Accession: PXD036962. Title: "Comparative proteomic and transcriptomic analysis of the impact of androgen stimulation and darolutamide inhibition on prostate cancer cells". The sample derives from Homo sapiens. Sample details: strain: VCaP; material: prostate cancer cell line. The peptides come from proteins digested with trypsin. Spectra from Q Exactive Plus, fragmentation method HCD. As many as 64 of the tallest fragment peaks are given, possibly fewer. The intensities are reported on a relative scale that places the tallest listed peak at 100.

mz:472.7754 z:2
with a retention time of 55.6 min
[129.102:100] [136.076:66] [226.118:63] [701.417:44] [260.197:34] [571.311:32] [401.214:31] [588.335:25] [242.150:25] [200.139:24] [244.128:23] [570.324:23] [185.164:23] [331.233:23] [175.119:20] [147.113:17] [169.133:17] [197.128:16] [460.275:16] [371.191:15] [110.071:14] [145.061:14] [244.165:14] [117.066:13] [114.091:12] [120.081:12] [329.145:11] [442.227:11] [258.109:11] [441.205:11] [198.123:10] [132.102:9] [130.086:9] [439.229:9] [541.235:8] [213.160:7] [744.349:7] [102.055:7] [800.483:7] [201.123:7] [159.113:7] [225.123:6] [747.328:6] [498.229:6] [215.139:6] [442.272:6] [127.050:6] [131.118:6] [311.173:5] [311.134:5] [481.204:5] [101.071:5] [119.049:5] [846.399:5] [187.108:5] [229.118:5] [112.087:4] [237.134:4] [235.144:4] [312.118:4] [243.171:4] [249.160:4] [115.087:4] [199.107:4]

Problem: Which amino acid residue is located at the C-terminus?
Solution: Leucine or isoleucine [L/I].

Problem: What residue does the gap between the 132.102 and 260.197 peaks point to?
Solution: It works out to 128.095, which fits lysine (K) (residue mass 128.095).

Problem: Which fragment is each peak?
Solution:
y1	132.102
y2	260.197
y3	331.233
y4	460.275
y5	588.335
y6	701.417
y7	800.483
b2	145.061
b3	244.128
y1-H2O	114.091
y2-NH3	243.171
y5-H2O	570.324
y5-NH3	571.311
b2-H2O	127.050
b3-H2O	226.118
a2	117.066
internal-QEA-H2O	311.134
internal-QEA	329.145
internal-LQE	371.191
internal-LQEA	442.227
imm. Q	101.071
imm. E	102.055

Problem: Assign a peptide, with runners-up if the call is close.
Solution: GSVLQEAKL (prob. 99%)